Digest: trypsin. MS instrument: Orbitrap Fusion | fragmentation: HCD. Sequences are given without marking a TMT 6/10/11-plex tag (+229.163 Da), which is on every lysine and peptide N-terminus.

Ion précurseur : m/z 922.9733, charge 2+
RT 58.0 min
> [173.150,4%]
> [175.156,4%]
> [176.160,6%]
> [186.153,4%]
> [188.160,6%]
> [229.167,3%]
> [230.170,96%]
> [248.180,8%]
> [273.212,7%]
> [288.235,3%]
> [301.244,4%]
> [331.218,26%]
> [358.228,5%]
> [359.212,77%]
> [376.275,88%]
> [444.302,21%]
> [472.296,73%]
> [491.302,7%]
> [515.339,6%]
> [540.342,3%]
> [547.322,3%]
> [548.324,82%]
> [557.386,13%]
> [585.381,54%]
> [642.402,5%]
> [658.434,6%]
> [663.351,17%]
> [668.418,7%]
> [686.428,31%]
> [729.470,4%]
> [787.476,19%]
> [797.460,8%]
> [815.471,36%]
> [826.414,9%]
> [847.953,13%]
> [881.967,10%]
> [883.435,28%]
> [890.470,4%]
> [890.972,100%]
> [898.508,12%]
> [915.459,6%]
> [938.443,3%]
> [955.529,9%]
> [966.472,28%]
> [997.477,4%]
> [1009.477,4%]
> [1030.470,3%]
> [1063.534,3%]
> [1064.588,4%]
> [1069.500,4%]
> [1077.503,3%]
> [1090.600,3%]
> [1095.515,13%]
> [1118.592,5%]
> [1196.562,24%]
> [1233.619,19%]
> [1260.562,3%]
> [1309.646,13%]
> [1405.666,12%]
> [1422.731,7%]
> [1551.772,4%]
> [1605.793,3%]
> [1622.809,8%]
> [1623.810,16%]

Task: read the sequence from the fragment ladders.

The precursor's neutral mass is 1843.932 Da, given m/z 922.9733 and charge 2+.

Starting from water plus a proton (19.018), the y series reads from the C-terminus:
y1 376.275: +357.257 = K(+229.16)
y2 491.302: +115.027 = D
y3 548.324: +57.022 = G
y4 663.351: +115.027 = D
y5 826.414: +163.063 = Y
y6 883.435: +57.021 = G
y7 1030.470: +147.035 = M(+15.99)
y9 1260.562: +230.092 = a gap that could be E + T, or M + V
Step from the last y ion to MH+: 584.38 = a gap (residues unknown)

b ladder (N-terminus first), start = proton (1.007):
b1 359.212: +358.205 = E with the terminal +229.16
b2 472.296: +113.084 = L/I
b3 585.381: +113.085 = L/I
b4 686.428: +101.047 = T
b5 815.471: +129.043 = E

Calculated mass 1843.928 Da; matched peptide ELLTEM[+15.9949]GYDGDK. The steps do not tell L from I, so the letters chosen there are not shown by the ladders.

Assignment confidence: 99%
Annotated peaks:
230.170 intact tag
331.218 a1
359.212 b1
376.275 y1
444.302 a2
472.296 b2
491.302 y2
548.324 y3
557.386 a3
585.381 b3
658.434 a4
663.351 y4
668.418 b4-H2O
686.428 b4
787.476 a5
797.460 b5-H2O
815.471 b5
826.414 y5
883.435 y6
890.972 precursor-CH4SO 2+
898.508 b6-CH4SO
955.529 b7-CH4SO
966.472 y7-CH4SO
1030.470 y7
1095.515 y8-CH4SO
1118.592 b8-CH4SO
1196.562 y9-CH4SO
1233.619 b9-CH4SO
1260.562 y9
1309.646 y10-CH4SO
1405.666 b11-CH4SO
1422.731 y11-CH4SO